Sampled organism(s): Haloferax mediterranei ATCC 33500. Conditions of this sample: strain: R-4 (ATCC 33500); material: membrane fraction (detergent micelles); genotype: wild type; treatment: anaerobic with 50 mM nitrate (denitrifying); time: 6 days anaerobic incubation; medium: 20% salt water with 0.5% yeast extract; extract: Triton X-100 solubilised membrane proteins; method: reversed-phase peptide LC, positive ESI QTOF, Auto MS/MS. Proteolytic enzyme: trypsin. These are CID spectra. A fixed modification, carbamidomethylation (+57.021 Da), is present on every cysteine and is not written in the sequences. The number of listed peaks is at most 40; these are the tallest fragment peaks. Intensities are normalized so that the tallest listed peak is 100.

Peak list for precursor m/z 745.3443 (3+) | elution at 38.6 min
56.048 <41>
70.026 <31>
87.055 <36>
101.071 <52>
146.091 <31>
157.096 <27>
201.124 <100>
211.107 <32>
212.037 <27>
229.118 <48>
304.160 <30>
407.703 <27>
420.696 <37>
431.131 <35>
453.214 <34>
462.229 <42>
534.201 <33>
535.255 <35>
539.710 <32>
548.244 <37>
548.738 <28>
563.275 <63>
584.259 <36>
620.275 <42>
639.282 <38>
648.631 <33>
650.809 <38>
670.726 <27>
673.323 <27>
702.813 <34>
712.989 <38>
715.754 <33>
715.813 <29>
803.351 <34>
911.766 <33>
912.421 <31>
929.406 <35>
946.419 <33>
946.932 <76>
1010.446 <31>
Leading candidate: EVNPSADVQQAM[Oxidation]EQQTSAER [fairly confident]
Molecular formula: C88H144N28O38S
Monoisotopic mass: 2232.9917 Da
Explained intensity: 35%
Bonds covered: 6 of 19
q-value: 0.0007
Protein match: Phosphoesterase (hflC, I3R2N0)
Residues: 173-192
Measured neutral mass: 2233.011 Da
Residues whose order the peaks leave open: E1-V2, P4-A11, M12-Q15, S17-A18, E19-R20
Ions assigned: 87.055 immonium N; 101.071 immonium Q; 201.124 a2; 211.107 b2-H2O; 229.118 b2; 304.160 y2; 462.229 y4; 548.244 y9++; 563.275 y5; 673.323 y6-H2O; 702.813 y12-H2O++; 946.419 y17++